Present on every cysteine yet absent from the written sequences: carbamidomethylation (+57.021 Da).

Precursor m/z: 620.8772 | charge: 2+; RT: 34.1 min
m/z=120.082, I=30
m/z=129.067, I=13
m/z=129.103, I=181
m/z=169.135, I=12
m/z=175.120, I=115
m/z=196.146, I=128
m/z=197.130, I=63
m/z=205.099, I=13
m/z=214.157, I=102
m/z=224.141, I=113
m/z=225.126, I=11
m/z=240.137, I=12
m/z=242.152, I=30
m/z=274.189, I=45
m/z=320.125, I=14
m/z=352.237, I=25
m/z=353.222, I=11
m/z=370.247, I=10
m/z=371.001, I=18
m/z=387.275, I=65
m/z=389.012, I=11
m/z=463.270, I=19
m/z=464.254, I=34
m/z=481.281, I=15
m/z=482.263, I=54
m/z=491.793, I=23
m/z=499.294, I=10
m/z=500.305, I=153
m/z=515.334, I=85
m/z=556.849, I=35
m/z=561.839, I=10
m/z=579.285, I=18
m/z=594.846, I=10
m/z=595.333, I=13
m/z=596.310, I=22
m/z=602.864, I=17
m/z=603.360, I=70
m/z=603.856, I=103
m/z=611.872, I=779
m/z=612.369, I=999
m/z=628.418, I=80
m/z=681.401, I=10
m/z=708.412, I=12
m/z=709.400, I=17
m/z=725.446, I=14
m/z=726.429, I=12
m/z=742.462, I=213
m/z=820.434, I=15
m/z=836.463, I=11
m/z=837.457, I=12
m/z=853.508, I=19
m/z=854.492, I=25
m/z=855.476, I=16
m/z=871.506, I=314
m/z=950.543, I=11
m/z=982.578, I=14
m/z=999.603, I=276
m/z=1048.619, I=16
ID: QLKENLQLVR 99%
PTMs: none
Molecular formula: C54H97N17O16
Explained intensity: 80%
Bonds covered: 9 of 9
Measured neutral mass: 1239.740 Da
Residues the ladder does not order: none
Ions assigned:
y(1)	175.12
a(2)	214.16
b(2)-H2O	224.14
b(2)-NH3	225.13
b(2)	242.15
y(2)	274.19
b(3)-H2O	352.24
b(3)-NH3	353.22
b(3)	370.25
y(3)	387.28
b(4)-H2O	481.28
b(4)-NH3	482.26
y(8)-NH3²⁺	491.79
b(4)	499.29
y(8)²⁺	500.31
y(4)	515.33
y(9)²⁺	556.85
b(5)-NH3	596.31
prec-H2O²⁺	611.87
prec-NH3²⁺	612.37
y(5)	628.42
b(6)-H2O	708.41
b(6)-NH3	709.40
y(6)	742.46
b(7)-H2O	836.46
b(7)-NH3	837.46
y(7)	871.51
b(8)-NH3	950.54
y(8)-NH3	982.58
y(8)	999.60
b(9)-H2O	1048.62

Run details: Material from Homo sapiens was analysed. enzyme=trypsin. The fragmentation method was HCD.